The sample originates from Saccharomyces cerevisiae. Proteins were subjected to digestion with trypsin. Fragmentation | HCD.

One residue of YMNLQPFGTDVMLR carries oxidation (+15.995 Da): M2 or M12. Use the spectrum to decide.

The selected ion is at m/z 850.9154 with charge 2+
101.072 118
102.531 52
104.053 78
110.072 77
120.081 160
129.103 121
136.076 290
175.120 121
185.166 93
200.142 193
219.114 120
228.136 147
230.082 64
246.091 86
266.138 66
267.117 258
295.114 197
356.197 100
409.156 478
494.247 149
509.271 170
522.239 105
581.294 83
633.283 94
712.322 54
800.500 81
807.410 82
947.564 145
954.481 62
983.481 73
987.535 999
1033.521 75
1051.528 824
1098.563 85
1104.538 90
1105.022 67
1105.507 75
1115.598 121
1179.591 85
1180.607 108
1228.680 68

The observation of b2 at 295.114, b3 at 409.156 and y9 at 1051.528 is consistent with M12 and inconsistent with M2. The modification is located at M12, i.e. YMNLQPFGTDVM(+15.99)LR.

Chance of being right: 0.99
Assigned peaks: y9-CH4SO (987.535) | y9 (1051.528) | b3 (409.156) | Imm-Y (136.076) | a2 (267.117) | b2 (295.114) | NL-CO internal (200.142) | Imm-F (120.081) | a4 (494.247) | NL internal (228.136) | y10-CH4SO (1115.598) | y1 (175.120) | Imm-Q (101.072) | b4 (522.239) | NLQ internal (356.197) | b5-NH3 (633.283) | MN internal (246.091) | y10 (1179.591) | y10-H2O++ (581.294) | y7 (807.410) | Imm-M (104.053) | y9-H2O (1033.521) | y11-CH4SO (1228.680) | y8 (954.481)